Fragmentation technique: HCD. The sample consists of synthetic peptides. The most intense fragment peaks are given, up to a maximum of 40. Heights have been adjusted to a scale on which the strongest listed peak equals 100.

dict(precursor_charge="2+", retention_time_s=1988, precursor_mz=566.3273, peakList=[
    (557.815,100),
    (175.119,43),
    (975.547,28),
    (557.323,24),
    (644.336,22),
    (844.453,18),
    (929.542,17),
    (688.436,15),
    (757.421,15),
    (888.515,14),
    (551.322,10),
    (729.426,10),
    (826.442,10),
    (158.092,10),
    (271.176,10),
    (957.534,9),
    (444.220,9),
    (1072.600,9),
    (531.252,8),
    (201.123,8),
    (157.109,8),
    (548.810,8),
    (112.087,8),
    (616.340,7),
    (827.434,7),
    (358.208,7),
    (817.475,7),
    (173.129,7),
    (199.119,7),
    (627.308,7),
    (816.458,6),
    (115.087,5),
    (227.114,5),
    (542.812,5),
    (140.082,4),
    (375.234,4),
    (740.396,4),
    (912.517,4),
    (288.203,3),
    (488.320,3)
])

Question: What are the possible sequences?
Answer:
- RSAESLLSLR - high, 99%

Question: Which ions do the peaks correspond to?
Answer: y1 = 175.119, y2 = 288.203, y3 = 375.234, y4 = 488.320, y6 = 688.436, y7 = 817.475, y8 = 888.515, y9 = 975.547, b4 = 444.220, b5 = 531.252, b6 = 644.336, b7 = 757.421, b8 = 844.453, b9 = 957.534, y1-H2O = 157.109, y1-NH3 = 158.092, y2-NH3 = 271.176, y3-NH3 = 358.208, b2-NH3 = 227.114, b6-NH3 = 627.308, b7-NH3 = 740.396, b8-H2O = 826.442, a6 = 616.340, a7 = 729.426, a8 = 816.458, a9 = 929.542, precursor-H2O++ = 557.323, precursor-NH3++ = 557.815, internal SL-CO = 173.129, internal SL = 201.123, R-NH3 immonium = 112.087

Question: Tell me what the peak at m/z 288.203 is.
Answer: The peak at m/z 288.203 comes from y2, that is, the last 2 residues (LR), charge 1+.

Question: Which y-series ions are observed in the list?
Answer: y1, y2, y3, y4, y6, y7, y8 and y9.

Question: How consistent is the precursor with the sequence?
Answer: The theoretical m/z is 566.3277, which gives an error of -0.6 ppm.

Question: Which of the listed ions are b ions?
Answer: b4, b5, b6, b7, b8 and b9.